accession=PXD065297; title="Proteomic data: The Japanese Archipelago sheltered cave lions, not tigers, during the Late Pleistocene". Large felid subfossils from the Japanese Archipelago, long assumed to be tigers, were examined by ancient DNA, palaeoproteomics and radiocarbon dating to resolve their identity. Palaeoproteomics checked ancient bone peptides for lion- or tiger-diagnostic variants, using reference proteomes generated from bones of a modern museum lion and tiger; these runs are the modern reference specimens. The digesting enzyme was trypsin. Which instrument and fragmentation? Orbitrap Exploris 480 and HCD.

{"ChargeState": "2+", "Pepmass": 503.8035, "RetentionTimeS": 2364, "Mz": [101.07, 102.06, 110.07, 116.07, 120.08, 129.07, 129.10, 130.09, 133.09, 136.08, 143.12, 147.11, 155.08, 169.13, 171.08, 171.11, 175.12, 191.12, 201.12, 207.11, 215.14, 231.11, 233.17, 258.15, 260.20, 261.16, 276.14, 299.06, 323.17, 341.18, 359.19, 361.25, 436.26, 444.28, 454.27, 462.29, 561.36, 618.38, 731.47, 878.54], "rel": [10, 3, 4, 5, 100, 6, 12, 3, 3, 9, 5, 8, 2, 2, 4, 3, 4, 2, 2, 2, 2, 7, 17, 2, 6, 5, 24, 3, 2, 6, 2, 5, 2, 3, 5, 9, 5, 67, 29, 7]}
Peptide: GAFLGVTTLK, 0.99
Modifications: none
Theoretical neutral mass: 1005.5859 Da
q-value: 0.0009
Stretches of unproven order: G1-A2
Matched peaks:
mz,ion
147.11,y1
260.20,y2
361.25,y3
462.29,y4
561.36,y5
618.38,y6
731.47,y7
878.54,y8
129.07,b2
276.14,b3
129.10,y1-H2O
130.09,y1-NH3
444.28,y4-H2O
101.07,a2
143.12,internal LG-CO
171.11,internal LG
201.12,internal VT
215.14,internal TL
233.17,internal FL-CO
258.15,internal GVT
261.16,internal FL
359.19,internal GVTT
120.08,Imm-F